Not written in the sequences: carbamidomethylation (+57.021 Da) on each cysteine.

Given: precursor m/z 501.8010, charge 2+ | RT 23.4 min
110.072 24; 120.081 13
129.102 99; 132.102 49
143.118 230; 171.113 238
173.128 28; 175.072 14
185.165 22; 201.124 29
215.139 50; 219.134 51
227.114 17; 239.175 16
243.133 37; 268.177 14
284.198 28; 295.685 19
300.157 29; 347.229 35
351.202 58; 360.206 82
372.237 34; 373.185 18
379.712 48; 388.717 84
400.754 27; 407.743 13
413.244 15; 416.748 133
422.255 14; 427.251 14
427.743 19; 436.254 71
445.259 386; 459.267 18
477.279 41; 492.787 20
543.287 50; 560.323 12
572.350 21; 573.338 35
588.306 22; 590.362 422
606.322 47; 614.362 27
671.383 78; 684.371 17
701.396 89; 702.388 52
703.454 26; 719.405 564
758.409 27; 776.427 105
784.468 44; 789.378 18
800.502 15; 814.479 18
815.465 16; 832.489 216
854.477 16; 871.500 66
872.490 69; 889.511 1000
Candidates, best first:
#1 IGLESRKSL 99%
Mods: none
Formula: C43H79N13O14
Precursor error: +0.5 ppm
Explained intensity: 81%
Stretches of unproven order: S5-R6
Fragment matches:
- y1, 132.102
- a2, 143.118
- b2, 171.113
- y2-H2O, 201.124
- internal LE-CO, 215.139
- y2, 219.134
- internal LE, 243.133
- b3, 284.198
- y5²⁺, 295.685
- internal GLE, 300.157
- y3, 347.229
- y6-H2O²⁺, 351.202
- y6²⁺, 360.206
- internal SRK, 372.237
- internal ESR, 373.185
- y7-H2O²⁺, 407.743
- b4, 413.244
- y7²⁺, 416.748
- b8-H2O²⁺, 427.251
- b8-NH3²⁺, 427.743
- b8²⁺, 436.254
- y8²⁺, 445.259
- internal SRKS, 459.267
- y5-H2O, 572.350
- y5-NH3, 573.338
- y5, 590.362
- y6-H2O, 701.396
- y6, 719.405
- b7, 784.468
- y7-H2O, 814.479
- y7-NH3, 815.465
- y7, 832.489
- b8-NH3, 854.477
- b8, 871.500
- y8-NH3, 872.490
- y8, 889.511

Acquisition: Sample details: run type: standard. Fragmentation: HCD. These are synthetic peptides, not a digest.